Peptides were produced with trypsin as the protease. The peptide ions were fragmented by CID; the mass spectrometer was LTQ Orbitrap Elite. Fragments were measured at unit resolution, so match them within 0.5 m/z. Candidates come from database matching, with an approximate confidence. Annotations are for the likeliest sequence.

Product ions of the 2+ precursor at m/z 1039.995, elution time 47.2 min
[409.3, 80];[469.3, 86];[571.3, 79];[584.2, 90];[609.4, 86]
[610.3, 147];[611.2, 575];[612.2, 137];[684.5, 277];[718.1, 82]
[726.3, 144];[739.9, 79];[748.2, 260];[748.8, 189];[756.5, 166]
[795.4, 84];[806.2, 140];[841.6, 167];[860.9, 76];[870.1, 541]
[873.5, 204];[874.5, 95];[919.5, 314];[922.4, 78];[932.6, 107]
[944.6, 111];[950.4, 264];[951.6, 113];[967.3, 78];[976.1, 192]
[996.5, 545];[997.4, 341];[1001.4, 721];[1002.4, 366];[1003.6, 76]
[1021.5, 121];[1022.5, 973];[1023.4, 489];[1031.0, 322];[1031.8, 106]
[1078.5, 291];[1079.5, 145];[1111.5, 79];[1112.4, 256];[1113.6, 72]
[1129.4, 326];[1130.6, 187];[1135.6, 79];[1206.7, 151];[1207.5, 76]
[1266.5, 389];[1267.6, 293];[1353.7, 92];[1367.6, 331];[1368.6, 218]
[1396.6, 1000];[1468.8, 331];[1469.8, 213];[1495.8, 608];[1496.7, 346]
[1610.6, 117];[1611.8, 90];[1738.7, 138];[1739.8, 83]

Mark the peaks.
y3 +YAR at 409.3; y5 +MA at 611.2; y6 +D at 726.3; y7 +F at 873.5; y9 +GA at 1001.4; y10 +Q at 1129.4; y11 +H at 1266.5; y12 +T at 1367.6; y14 +GA at 1495.8; y14^2+ at 748.8; y15 +D at 1610.6; y16^2+ +A at 841.6; y17 +G at 1738.7; y17^2+ at 870.1; y18^2+ +V at 919.5; y19^2+ +L at 976.1; b6 at 469.3; b7 +D at 584.2; b11 at 950.4; b12 +Q at 1078.5; b13 +G at 1135.6; b15 +AF at 1353.7; b16 +D at 1468.8; y10-18 at 1111.5; y10-17 at 1112.4; y17-18^2+ at 860.9; b10-18 at 795.4; a11 at 922.4; y12^2+ or a9 at 684.5; precursor-18^2+ at 1031.0; y5 M+1 at 612.2; y7 M+1 at 874.5; y9 M+1 at 1002.4; b12 M+1 at 1079.5; y10-17 M+1 at 1113.6; y10 M+1 at 1130.6; y11 M+1 at 1267.6; y12 M+1 at 1368.6; b16 M+1 at 1469.8; y14 M+1 at 1496.7; y15 M+1 at 1611.8; y17 M+1 at 1739.8

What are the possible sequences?
AGLVGADGATHQGAFDMAYAR, confident, 99%

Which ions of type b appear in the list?
b6, b7, b11, b12, b13, b15 and b16.